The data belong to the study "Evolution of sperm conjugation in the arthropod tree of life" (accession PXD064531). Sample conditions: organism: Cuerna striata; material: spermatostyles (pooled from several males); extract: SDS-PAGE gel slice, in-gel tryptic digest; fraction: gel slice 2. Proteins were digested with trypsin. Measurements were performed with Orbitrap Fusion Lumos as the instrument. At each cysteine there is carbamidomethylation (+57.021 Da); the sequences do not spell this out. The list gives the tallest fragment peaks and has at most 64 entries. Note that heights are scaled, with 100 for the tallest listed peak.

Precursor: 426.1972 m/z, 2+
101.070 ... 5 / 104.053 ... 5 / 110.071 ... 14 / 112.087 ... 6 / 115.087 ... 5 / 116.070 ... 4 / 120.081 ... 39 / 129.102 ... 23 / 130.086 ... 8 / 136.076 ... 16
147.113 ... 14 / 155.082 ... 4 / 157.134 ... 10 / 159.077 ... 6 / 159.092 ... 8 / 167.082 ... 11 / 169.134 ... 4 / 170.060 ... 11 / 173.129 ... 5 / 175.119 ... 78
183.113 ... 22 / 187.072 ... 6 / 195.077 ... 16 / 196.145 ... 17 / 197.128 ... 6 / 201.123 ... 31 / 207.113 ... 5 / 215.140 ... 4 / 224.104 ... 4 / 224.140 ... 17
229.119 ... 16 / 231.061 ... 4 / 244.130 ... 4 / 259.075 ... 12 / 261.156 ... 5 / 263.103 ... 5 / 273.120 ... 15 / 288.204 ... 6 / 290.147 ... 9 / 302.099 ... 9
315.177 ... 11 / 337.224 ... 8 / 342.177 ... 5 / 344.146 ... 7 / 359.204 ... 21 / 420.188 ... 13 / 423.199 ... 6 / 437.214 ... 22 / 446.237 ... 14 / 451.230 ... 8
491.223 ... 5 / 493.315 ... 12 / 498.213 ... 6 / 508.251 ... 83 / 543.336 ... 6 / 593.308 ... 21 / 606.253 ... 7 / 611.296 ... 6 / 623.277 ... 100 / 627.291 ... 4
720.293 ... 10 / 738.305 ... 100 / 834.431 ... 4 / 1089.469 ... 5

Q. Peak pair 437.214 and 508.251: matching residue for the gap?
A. Delta = 71.037; match: alanine (A) (residue mass 71.037).

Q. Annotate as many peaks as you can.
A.
175.119 → y1 +R
290.147 → y2 +D
437.214 → y3 +F
508.251 → y4 +A
623.277 → y5 +D
738.305 → y6 +D
229.119 → b2 +LD
344.146 → b3 +D
273.120 → y2-NH3
420.188 → y3-NH3
491.223 → y4-NH3
606.253 → y5-NH3
720.293 → y6-H2O
201.123 → a2
159.077 → int DA-CO
187.072 → int DA
231.061 → int DD
263.103 → int FD
302.099 → int DDA
112.087 → immonium R-NH3
120.081 → immonium F

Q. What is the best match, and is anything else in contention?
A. LDDAFDR
Estimated confidence: firm, 99%

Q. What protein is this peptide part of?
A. Uncharacterized protein (g.27461, A0A1B6FIZ4, Cuerna arida), residues 68 to 74.

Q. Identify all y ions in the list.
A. y1, y2, y3, y4, y5 and y6.